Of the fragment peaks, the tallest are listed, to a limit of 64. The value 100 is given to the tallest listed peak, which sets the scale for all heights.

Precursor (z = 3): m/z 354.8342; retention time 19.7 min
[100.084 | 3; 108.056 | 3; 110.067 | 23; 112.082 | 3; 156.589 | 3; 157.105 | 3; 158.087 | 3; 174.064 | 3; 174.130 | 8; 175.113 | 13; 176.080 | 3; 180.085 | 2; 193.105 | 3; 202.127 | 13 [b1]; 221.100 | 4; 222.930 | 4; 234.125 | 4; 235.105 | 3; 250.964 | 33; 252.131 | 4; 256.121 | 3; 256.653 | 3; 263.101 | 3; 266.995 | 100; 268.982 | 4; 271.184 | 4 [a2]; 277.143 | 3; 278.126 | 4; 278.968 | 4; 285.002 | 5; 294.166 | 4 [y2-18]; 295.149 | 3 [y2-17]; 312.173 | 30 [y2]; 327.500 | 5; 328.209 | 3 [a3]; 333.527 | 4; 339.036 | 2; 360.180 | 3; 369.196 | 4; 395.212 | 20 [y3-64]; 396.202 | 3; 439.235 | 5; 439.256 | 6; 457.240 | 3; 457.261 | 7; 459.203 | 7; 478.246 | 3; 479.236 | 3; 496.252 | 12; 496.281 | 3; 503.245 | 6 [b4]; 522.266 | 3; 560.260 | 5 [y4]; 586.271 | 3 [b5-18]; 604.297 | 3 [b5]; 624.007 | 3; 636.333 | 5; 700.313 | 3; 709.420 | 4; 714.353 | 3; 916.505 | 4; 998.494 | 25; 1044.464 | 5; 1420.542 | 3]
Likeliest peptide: (itraq4)-GPGM(ox)TM(ox)HR
P(correct): 90%
Alternatives: none found
Modifications: an iTRAQ 4-plex tag on the N-terminus, oxidation on M4 and oxidation on M6; Precursor mass error: -5.7 ppm; Backbone bonds with an ion: 4 of 7; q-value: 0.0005; Neutral mass: 1061.481 Da; Order not shown by the fragments: P2-M4, H7-R8

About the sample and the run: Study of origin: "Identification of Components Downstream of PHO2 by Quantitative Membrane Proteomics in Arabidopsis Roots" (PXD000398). This sample is of Arabidopsis thaliana origin. Sample conditions: material: root; fraction: SCX fraction 48. Digestion: trypsin. Measured on TripleTOF 5600.